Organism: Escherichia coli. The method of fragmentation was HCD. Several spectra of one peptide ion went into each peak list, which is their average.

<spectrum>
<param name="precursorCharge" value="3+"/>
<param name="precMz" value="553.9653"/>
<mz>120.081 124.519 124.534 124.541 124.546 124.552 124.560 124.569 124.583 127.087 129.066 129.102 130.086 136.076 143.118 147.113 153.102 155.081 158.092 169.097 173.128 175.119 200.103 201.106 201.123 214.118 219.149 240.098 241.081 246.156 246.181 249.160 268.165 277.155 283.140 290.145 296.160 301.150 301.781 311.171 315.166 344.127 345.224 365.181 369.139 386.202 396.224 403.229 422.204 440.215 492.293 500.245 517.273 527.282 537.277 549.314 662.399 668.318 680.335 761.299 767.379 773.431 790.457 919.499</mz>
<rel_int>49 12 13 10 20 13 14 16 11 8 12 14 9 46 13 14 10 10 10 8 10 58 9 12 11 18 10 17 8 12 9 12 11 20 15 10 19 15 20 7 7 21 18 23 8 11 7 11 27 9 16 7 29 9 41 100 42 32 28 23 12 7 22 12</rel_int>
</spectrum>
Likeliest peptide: VNSLAQQEQLGFVAR, 0.99
Mods: none; Formula: C72H118N22O23; Monoisotopic mass: 1658.8740 Da; Bond coverage: 10 of 14; Protein match: DNA ligase (ligA, P15042); Residues the ladder does not order: V1-N2, L4-Q7
Labelled peaks: 549.314 (y5); 175.119 (y1); 120.081 (imm(F)); 662.399 (y6); 790.457 (y7); 345.224 (y3); 214.118 (b2); 492.293 (y4); 283.140 (b3-H2O); 301.150 (b3); 246.156 (y2); 919.499 (y8); 386.202 (int NSLA); 158.092 (y1-NH3); 315.166 (int NSL); 773.431 (y7-NH3); 396.224 (b4-H2O)